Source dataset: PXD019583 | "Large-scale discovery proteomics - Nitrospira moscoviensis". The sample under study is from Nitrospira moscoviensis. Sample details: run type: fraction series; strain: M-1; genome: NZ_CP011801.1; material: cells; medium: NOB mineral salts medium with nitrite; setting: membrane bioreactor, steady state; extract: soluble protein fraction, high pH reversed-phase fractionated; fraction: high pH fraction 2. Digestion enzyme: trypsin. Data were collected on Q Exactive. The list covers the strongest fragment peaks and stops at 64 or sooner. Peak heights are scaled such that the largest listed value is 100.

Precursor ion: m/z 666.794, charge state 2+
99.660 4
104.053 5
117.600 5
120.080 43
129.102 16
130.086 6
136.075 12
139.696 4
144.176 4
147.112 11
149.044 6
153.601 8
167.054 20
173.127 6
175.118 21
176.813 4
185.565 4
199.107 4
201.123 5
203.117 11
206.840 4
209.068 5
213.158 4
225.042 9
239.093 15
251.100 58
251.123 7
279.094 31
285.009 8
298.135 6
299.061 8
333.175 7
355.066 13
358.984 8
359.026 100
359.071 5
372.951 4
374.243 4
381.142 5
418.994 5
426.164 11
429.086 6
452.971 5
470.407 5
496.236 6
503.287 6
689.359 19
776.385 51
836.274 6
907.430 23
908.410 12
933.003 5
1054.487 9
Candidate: DYFMSGEEAKR
Certainty: 99%
PTMs: none | Chemical formula: C57H85N15O20S | Intensity explained: 44% | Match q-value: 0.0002 | Source protein: ATP-dependent Clp protease proteolytic subunit (clpP, A0A0K2G6Z7) | Residues whose order the peaks leave open: D1-Y2, G6-E7, A9-K10
Identified fragments: 104.053 [imm(M)] | 120.080 [imm(F)] | 136.075 [imm(Y)] | 175.118 [y1] | 251.100 [a2] | 279.094 [b2] | 374.243 [y3] | 426.164 [b3] | 503.287 [y4] | 689.359 [y6] | 776.385 [y7] | 907.430 [y8] | 1054.487 [y9]